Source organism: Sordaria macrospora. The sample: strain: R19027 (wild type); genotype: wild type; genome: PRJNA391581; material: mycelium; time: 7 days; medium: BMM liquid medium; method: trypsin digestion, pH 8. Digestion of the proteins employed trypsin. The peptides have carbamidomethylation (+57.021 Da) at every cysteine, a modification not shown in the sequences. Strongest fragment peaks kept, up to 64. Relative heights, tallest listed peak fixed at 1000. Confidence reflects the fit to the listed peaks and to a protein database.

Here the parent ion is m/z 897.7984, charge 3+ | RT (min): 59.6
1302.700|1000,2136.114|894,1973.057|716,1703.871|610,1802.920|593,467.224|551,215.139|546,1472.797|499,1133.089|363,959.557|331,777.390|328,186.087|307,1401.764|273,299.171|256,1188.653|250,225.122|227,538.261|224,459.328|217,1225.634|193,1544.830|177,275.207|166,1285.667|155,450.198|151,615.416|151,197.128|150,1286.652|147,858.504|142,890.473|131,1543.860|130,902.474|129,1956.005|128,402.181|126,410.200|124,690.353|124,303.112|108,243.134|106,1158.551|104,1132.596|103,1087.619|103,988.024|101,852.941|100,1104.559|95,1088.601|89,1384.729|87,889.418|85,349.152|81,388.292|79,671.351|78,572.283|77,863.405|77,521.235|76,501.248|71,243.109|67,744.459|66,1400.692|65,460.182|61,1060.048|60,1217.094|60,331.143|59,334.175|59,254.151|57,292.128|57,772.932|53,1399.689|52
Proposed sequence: ELGQGAYGIVCAAVNTQTNEGVAIKK [near certain, 99%]
Mods: only the fixed ones
Theoretical neutral mass: 2690.3698 Da
Mass error: +1.3 ppm
Intensity explained: 75%
Cleavages seen: 19 of 25
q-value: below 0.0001
Species: Sordaria macrospora
Fragment ions:
ion	m/z
int(GQ)	186.09
a2	215.14
b2-H2O	225.12
int(GQG)	243.11
b2	243.13
y2	275.21
int(GAY)	292.13
int(LGQ)	299.17
int(CAA)	303.11
int(VCA)	331.14
int(YGI)	334.18
int(GAYG)	349.15
y3	388.29
int(VCAA)	402.18
b4-H2O	410.20
y4	459.33
b5-H2O	467.22
b6-H2O	538.26
y6	615.42
y7	744.46
y8	858.50
y9	959.56
y20-NH3 2+	1060.05
y10	1087.62
y22 2+	1132.60
y11	1188.65
y12-NH3	1285.67
y12	1302.70
y13-NH3	1384.73
y13	1401.76
y14	1472.80
y15	1543.86
y16	1703.87
y17	1802.92
y19-NH3	1956.01
y19	1973.06
y20	2136.11